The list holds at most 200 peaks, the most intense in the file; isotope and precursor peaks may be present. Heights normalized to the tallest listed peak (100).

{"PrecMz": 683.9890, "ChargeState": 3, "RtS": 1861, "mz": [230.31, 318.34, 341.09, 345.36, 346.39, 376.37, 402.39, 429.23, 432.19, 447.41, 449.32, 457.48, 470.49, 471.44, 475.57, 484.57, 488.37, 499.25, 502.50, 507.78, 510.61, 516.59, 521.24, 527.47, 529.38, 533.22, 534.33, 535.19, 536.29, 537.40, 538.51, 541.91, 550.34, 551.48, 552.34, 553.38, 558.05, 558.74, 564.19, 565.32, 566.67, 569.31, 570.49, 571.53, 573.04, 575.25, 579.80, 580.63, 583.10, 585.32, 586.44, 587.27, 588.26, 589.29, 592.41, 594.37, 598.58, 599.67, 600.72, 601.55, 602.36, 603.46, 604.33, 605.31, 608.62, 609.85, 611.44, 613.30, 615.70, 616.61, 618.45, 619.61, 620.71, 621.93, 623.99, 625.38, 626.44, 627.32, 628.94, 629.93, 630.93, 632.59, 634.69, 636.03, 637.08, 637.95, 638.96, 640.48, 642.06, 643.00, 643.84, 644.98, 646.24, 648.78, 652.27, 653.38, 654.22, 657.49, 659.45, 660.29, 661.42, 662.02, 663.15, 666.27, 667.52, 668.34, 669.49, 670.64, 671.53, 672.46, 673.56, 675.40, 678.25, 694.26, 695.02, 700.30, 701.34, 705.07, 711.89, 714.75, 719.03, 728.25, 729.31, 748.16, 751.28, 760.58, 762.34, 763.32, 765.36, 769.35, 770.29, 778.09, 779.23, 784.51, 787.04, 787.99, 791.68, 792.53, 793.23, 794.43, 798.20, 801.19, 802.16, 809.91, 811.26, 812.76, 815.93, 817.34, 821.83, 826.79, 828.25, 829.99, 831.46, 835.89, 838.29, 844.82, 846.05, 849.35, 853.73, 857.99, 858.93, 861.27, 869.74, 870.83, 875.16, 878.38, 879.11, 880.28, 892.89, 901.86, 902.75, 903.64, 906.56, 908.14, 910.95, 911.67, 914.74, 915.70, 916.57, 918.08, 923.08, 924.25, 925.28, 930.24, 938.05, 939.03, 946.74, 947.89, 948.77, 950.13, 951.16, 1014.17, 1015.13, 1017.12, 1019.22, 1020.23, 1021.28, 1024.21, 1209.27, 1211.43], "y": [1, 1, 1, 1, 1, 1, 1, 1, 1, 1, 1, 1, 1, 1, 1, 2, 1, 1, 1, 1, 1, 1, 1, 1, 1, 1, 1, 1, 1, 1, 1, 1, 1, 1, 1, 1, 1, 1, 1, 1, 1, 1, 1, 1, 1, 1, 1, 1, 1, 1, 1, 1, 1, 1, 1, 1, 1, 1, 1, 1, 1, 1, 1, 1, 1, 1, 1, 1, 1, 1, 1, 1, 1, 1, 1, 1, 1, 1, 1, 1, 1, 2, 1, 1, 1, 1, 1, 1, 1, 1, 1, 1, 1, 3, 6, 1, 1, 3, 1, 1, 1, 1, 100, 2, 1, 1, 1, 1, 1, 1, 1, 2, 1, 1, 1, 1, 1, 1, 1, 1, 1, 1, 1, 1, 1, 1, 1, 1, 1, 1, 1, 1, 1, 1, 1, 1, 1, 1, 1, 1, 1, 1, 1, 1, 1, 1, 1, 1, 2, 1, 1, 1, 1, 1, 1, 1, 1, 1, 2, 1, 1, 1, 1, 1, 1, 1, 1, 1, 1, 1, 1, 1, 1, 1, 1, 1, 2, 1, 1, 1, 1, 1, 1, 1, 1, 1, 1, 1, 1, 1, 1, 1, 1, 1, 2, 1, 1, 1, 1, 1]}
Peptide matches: {"(+229.16)-DGYYM(+15.99)RPC(+57.02)VLTNC(+57.02)R": "60%"}
Measured neutral mass: 2048.945 Da
What each peak is:
| m/z | ion |
|---|---|
| 663.15 | y5 |
| 853.73 | y13^2 |

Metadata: Sampled organism(s): Homo sapiens. Recorded for this sample: run type: fraction series; material: hiPSC-derived pancreatic endocrine cells and adult pancreatic islets (mixed in TMT pool); extract: basic pH reversed-phase peptide fraction. Enzyme used for proteolysis: trypsin. MS/MS on Orbitrap Fusion, fragmentation by CID. Fragment masses are of low resolution, good to about 0.5 m/z.